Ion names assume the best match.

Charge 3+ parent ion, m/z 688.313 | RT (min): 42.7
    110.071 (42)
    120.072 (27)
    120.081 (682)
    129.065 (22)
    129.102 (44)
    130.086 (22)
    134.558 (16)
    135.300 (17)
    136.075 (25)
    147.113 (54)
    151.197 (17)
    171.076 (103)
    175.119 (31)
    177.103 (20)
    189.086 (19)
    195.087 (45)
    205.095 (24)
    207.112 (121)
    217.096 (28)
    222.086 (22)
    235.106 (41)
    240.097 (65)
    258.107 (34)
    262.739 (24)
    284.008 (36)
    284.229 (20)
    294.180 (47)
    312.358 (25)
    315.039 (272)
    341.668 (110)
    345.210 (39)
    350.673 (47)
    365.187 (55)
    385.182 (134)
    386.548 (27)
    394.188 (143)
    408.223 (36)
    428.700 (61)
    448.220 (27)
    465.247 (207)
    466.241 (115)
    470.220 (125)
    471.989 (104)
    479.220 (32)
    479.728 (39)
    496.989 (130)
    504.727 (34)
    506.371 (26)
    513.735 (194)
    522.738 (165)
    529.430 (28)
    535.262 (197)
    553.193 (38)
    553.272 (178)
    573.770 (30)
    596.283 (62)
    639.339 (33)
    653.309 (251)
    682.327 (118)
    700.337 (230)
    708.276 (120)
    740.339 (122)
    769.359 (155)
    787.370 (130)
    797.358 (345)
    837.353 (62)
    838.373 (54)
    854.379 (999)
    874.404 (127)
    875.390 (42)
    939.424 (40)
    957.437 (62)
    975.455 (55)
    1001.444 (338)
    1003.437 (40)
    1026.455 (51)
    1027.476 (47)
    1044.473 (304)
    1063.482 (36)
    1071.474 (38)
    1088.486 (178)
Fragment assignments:
110.071: imm(H)
120.081: imm(F)
129.102: y1-H2O
130.086: y1-NH3
147.113: y1
171.076: int TS-H2O
177.103: int FG-CO
189.086: int TS
195.087: b2
205.095: int FG
207.112: int SF-CO
217.096: int SF-H2O
235.106: int SF
294.180: y2
341.668: b7-H2O++
350.673: b7++
365.187: b4
385.182: b8-H2O++
394.188: b8++
408.223: y3
428.700: b9-H2O++
448.220: y4-NH3
465.247: y4
466.241: b5
479.220: b10-H2O++
522.738: b11-H2O++
535.262: b6-H2O
553.272: b6
596.283: y5
653.309: y6
682.327: b7-H2O
700.337: b7
740.339: y7
769.359: b8-H2O
787.370: b8
797.358: y8
837.353: y9-NH3
854.379: y9
874.404: b9
957.437: b10-H2O
975.455: b10
1001.444: y10
1044.473: b11-H2O
1088.486: y11
Peptide matches:
#1 HGGLTSFSSTSFGGSGMGNFK, probability 0.99
Formula: C89H131N25O30S
Explained intensity: 76%
Source protein: DnaJ homolog subfamily B member 6 (DNAJB6, O75190)
Location: 169-189
Precursor neutral mass: 2061.917 Da
Stretches of unproven order: H1-G2, G3-L4

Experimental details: organism=Homo sapiens. Fragmentation used: HCD.